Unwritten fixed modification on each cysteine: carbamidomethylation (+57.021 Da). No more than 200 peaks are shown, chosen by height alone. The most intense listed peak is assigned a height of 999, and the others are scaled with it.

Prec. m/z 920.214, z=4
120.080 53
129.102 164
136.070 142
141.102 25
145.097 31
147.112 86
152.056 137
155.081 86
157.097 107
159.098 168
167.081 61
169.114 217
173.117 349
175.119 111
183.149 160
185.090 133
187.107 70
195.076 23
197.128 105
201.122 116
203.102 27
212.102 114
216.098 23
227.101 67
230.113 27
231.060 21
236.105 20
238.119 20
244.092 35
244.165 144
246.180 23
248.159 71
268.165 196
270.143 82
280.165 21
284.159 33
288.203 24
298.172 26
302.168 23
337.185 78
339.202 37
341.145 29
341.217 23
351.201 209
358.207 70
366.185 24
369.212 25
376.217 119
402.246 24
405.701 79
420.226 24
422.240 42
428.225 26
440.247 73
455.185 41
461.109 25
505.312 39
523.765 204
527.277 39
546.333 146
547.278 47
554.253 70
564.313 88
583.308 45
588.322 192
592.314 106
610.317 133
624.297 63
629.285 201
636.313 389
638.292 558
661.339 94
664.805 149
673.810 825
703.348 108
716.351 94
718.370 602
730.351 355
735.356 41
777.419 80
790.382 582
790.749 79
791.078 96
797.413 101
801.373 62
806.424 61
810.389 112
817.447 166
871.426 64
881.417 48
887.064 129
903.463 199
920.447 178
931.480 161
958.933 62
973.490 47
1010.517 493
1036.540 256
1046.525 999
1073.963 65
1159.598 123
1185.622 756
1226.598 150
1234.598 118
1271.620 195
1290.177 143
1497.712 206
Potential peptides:
1. TAPVASTPSSTPIPALS[Phospho]PPTKVPEPNENVGDAVQTK: 85%
Modifications: phosphorylation on S17
Explained intensity: 37%
Bond coverage: 14 of 35
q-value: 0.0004
Species: Homo sapiens
Precursor neutral mass: 3676.827 Da
Residues whose order the peaks leave open: T1-P3, T7-I13, P14-S17, P18-V22, P23-E24, P25-E27, G30-V33
Fragment assignments:
ion	m/z
y1-H2O	129.102
a2	145.097
y1	147.112
b2-H2O	155.081
internal GDA	244.092
y2	248.159
internal APV	268.165
b3	270.143
internal APVA	339.202
internal EPN	341.145
a4	341.217
b4-H2O	351.201
y3-H2O	358.207
b4	369.212
y3	376.217
b5-H2O	422.240
b5	440.247
internal PNEN	455.185
b6	527.277
internal PNENV	554.253
internal PSSTPI	583.308
b7-H2O	610.317
y12²⁺	636.313
y7	718.370
y15-NH3²⁺	790.382
y8	817.447
y9	931.480
y19²⁺	1010.517
y23-H3PO4²⁺	1185.622
y23²⁺	1234.598
y12	1271.620
y14	1497.712

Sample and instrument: Sample origin: Homo sapiens. Sample details: material: cancer cell line. Protease used: trypsin. Acquired on Q Exactive Plus.